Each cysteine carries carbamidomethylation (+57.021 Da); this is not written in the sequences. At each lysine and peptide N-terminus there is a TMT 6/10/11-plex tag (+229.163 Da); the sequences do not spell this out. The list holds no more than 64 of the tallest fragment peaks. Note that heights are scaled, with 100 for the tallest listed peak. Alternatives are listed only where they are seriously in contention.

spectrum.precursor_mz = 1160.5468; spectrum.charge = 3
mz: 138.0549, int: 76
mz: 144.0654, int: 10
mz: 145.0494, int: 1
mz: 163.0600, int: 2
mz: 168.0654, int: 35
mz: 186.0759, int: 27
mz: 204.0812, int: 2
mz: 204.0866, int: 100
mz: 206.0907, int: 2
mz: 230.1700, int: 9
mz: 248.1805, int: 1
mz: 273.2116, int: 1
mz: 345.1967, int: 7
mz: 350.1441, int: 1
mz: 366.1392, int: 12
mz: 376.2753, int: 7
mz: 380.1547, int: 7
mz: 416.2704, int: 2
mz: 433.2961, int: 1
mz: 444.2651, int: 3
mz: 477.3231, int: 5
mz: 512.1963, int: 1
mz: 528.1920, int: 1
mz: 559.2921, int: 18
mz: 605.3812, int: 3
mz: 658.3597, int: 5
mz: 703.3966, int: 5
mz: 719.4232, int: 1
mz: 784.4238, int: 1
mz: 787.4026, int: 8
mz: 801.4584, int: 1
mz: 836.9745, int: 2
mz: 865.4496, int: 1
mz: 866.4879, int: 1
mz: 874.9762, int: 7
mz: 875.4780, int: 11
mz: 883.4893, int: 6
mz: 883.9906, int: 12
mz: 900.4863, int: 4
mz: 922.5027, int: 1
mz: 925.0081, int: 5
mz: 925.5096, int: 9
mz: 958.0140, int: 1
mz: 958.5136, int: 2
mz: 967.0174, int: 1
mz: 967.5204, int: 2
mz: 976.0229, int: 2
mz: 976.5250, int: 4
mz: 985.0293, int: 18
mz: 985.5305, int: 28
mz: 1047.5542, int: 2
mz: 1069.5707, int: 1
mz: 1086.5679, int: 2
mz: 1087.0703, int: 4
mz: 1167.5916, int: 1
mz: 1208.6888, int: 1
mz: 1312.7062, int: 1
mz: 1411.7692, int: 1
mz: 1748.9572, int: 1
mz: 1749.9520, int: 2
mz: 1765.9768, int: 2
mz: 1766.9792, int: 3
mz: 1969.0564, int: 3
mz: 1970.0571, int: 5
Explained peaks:
m/z 376.2753: y1
m/z 477.3231: y2
m/z 605.3812: y3
m/z 719.4232: y4
m/z 866.4879: y5
m/z 345.1967: b1
m/z 444.2651: b2
m/z 559.2921: b3
m/z 658.3597: b4
m/z 787.4026: b5
m/z 900.4863: b6
m/z 1047.5542: b7
m/z 416.2704: a2
m/z 138.0549: ox HexNAc fragment
m/z 144.0654: ox HexNAc fragment
m/z 168.0654: ox HexNAc-2H2O
m/z 186.0759: ox HexNAc-H2O
m/z 204.0866: ox HexNAc
m/z 366.1392: ox HexHexNAc
m/z 512.1963: ox HexHexNAcFuc
m/z 528.1920: ox Hex2HexNAc
m/z 883.4893: Y0 2+
m/z 985.0293: Y1 2+
m/z 1086.5679: Y2 2+
m/z 1167.5916: Y3 2+
m/z 1765.9768: Y0
m/z 1969.0564: Y1
m/z 230.1700: tag ion
m/z 883.9906: Y0 2+ M+1
m/z 985.5305: Y1 2+ M+1
m/z 1087.0703: Y2 2+ M+1
m/z 1766.9792: Y0 M+1
m/z 1970.0571: Y1 M+1
Leading candidate: DVDVELFNQTK with an N-glycan of about 1712 Da, composition not settled, taking the precursor as the M+2 isotope peak [90%]
Neutral mass: 3478.619 Da

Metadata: The sample analysed here came from Haliotis discus hannai. Enzymatic digestion was performed using trypsin. Precursors were fragmented using HCD; instrument: LTQ FT.